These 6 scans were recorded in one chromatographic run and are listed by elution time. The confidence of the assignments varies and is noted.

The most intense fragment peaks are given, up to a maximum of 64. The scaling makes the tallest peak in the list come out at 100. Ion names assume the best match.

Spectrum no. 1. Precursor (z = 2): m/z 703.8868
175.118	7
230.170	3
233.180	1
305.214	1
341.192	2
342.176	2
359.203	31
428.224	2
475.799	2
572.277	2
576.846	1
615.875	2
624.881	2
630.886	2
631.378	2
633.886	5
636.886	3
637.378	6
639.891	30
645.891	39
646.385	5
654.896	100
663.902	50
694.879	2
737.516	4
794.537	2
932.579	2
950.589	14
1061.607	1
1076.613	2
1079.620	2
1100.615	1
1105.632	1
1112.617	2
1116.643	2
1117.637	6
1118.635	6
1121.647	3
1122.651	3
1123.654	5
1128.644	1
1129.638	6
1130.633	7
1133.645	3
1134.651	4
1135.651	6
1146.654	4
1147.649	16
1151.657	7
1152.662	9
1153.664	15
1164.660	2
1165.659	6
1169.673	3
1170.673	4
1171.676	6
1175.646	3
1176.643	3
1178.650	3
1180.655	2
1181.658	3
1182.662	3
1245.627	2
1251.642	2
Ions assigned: 175.12 y1+, 305.21 cleaved tag, 341.19 y3-H2O+, 342.18 y3-NH3+, 359.20 y3+, 428.22 y4-H3PO4+, 475.80 b4-H3PO4++, 572.28 y6-H3PO4+, 654.90 parent-H3PO4++, 694.88 parent-H2O++, 737.52 b1+, 794.54 b2+, 950.59 b4-H3PO4+
ID: [TMTpro]-K[TMTpro]GSS[Phospho]PSR (98%)
Elemental formula: C44[13C]14H102N13[15N]4O20P
Monoisotopic mass: 1405.7576 Da
Precursor error: +1.0 ppm
From protein: Serine/arginine repetitive matrix protein 1 (SRRM1, Q8IYB3)
Order taken from the database: S3-S4, P5-S6

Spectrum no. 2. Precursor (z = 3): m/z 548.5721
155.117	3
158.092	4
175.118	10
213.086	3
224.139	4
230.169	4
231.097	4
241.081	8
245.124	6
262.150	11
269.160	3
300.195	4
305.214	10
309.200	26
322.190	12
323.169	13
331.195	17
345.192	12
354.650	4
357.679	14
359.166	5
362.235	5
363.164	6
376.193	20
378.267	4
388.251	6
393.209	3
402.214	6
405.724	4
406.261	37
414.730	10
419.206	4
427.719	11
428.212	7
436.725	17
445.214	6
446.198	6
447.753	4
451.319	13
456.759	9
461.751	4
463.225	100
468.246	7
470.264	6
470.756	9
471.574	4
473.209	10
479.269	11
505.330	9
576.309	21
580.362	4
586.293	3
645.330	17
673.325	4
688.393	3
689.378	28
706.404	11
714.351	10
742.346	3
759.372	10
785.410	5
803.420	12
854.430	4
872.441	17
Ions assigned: 158.09 y1-NH3+, 175.12 y1+, 245.12 y2-NH3+, 262.15 y2+, 305.21 cleaved tag, 323.17 y6-H3PO4++, 359.17 y3-NH3+, 376.19 y3+, 378.27 a1+, 406.26 b1+, 445.21 y4-H2O+, 446.20 y4-NH3+, 463.23 y4+, 505.33 b2+, 576.31 y5+, 645.33 y6-H3PO4+, 689.38 b4-H3PO4+, 759.37 y7-H3PO4+, 803.42 b5-H3PO4+
ID: [TMTpro]-TVS[Phospho]DNS[Phospho]LSNSR (99%)
Elemental formula: C53[13C]7H105N17[15N]2O30P2
Monoisotopic mass: 1642.6926 Da
Precursor error: +1.2 ppm
From protein: Formin-binding protein 1 (FNBP1, Q96RU3)
Order taken from the database: S3-S6

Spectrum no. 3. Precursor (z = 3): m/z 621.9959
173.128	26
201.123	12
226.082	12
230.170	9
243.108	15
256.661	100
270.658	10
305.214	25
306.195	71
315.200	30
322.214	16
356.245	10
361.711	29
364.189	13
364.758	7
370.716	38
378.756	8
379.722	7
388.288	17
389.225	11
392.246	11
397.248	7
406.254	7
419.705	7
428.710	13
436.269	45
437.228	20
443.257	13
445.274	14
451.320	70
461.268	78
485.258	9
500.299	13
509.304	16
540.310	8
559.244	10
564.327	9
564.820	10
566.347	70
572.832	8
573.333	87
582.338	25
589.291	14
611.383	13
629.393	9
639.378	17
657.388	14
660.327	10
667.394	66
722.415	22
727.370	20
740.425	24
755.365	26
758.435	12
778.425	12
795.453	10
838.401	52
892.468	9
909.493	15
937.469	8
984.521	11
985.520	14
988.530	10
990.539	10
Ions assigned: 305.21 cleaved tag, 389.23 y4-H2O++, 392.25 b1+, 451.32 y1+, 461.27 b2-H3PO4+, 559.24 b2+, 566.35 y2+, 657.39 b4-H3PO4+, 667.39 y3+, 727.37 a4+, 755.37 b4+, 758.44 b5-H3PO4+, 778.43 y4-NH3+, 795.45 y4+, 838.40 b5-H2O+, 892.47 y5-NH3+, 909.49 y5+, 937.47 b6-H2O+
ID: [TMTpro]-SS[Phospho]PVTVNQTDK[TMTpro] (98%)
Elemental formula: C64[13C]14H133N16[15N]4O29P
Monoisotopic mass: 1862.9636 Da
Precursor error: +1.2 ppm
From protein: Neuron navigator 3 (NAV3, Q8IVL0)
Order taken from the database: P3-V4, T5-V6

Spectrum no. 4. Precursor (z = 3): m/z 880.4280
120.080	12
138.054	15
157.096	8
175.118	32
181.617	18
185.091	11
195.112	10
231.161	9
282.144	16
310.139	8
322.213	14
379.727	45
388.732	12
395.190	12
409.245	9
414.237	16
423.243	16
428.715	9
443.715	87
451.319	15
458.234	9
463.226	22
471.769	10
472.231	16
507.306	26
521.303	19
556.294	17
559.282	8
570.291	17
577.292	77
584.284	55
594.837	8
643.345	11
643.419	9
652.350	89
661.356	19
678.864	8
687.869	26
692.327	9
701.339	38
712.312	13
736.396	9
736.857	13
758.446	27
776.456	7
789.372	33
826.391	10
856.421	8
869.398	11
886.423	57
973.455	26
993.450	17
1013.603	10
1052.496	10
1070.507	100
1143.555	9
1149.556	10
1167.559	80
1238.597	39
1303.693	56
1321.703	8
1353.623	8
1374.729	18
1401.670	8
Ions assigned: 120.08 immonium F, 157.10 int. SP-CO, 175.12 y1+, 185.09 int. SP, 195.11 int. PP, 231.16 b1++, 282.14 int. PPS, 310.14 int. PPD, 322.21 b3-H3PO4++, 379.73 b4-H3PO4++, 395.19 y7++, 423.24 b5-H3PO4++, 428.72 b4++, 443.72 y8++, 463.23 b5-H2O++, 471.77 b6-H3PO4++, 472.23 b5++, 521.30 b7-H3PO4++, 559.28 y5-H2O+, 570.29 b7++, 577.29 y5+, 584.28 y11++, 594.84 b8-H3PO4++, 643.42 b3-H3PO4+, 652.35 b9-H3PO4++, 687.87 b10-H3PO4++, 701.34 b9++, 736.40 b11-H3PO4++, 736.86 b10++, 758.45 b4-H3PO4+, 789.37 y7+, 856.42 b4+, 869.40 y8-NH3+, 886.42 y8+, 973.46 y9+, 1052.50 y10-H2O+, 1070.51 y10+, 1149.56 y11-H2O+, 1167.56 y11+, 1238.60 y12+, 1303.69 b9-H3PO4+, 1353.62 y13+, 1374.73 b10-H3PO4+, 1401.67 b9+
ID: [TMTpro]-RLS[Phospho]DSPVFDAPPSPPDSLSDR (95%)
Elemental formula: C105[13C]7H177N28[15N]2O41P
Monoisotopic mass: 2638.2601 Da
Precursor error: +0.8 ppm
From protein: mRNA decay activator protein ZFP36L2 (ZFP36L2, P47974)
Order taken from the database: L2-D4, P6-V7, P15-D16, S17-D20

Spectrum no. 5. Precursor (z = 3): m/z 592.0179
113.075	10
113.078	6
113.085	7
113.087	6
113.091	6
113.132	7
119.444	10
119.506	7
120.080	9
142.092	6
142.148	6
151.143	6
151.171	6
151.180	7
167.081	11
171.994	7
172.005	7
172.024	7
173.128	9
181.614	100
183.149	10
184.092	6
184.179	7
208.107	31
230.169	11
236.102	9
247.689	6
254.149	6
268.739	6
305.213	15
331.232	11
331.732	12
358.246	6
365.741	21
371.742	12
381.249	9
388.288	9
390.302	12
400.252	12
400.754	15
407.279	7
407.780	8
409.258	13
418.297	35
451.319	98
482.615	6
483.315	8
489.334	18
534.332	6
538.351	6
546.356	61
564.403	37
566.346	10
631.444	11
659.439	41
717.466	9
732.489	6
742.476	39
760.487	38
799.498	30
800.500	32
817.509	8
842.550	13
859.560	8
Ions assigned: 305.21 cleaved tag, 331.23 y3++, 365.74 y4-H3PO4++, 390.30 a1+, 409.26 y5-H3PO4++, 418.30 b1+, 451.32 y1+, 489.33 b2+, 546.36 b3+, 564.40 y2+, 631.44 a4+, 659.44 b4+, 732.49 a5+, 742.48 b5-H2O+, 760.49 b5+, 817.51 y5-H3PO4+, 859.56 b6+
ID: [TMTpro]-LAGLTVSS[Phospho]PLK[TMTpro] (95%)
Elemental formula: C65[13C]14H139N14[15N]4O24P
Monoisotopic mass: 1773.0298 Da
Precursor error: +1.1 ppm
From protein: Protein phosphatase Slingshot homolog 1 (SSH1, Q8WYL5)
Order taken from the database: S7-S8

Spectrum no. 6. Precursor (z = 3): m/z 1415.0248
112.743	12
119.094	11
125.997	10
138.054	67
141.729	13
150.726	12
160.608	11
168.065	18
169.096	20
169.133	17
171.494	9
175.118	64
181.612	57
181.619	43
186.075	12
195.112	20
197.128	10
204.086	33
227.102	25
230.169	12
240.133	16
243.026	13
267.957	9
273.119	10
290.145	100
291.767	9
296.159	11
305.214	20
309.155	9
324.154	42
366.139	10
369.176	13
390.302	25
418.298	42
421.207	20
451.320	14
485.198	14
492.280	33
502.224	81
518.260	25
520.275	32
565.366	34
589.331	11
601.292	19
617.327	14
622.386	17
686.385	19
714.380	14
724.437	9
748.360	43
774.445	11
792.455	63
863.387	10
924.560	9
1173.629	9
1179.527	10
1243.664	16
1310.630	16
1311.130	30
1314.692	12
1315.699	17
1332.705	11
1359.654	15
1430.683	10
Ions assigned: 175.12 y1+, 240.13 int. AAP, 273.12 y2-NH3+, 290.15 y2+, 305.21 cleaved tag, 324.15 int. PPE, 369.18 int. EAAP, 390.30 a1+, 418.30 b1+, 421.21 int. PPPE, 485.20 y4-NH3+, 502.22 y4+, 518.26 int. PPPPE, 520.28 int. PPEPV, 565.37 b2+, 601.29 y5+, 617.33 int. PPPEPV, 622.39 b3+, 748.36 y6+, 792.46 b5-H3PO4+, 863.39 y7+, 1332.71 b11-H3PO4+, 1359.65 b10+, 1430.68 b11+
ID: [TMTpro]-LFGTS[Phospho]PATEAAPPPPEPVPAAEGPATVQSVEDFVPDDR (75%); or [TMTpro]-LFGT[Phospho]SPATEAAPPPPEPVPAAEGPATVQSVEDFVPDDR (10%)
The doubt is over which residue is modified.
From protein: Rab-like protein 6 (RABL6, Q3YEC7)

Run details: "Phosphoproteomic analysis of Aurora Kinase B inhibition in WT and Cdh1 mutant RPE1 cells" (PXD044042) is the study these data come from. Organism: Homo sapiens. Protease: trypsin. The mass spectrometer used was Orbitrap Eclipse, with HCD as the fragmentation method.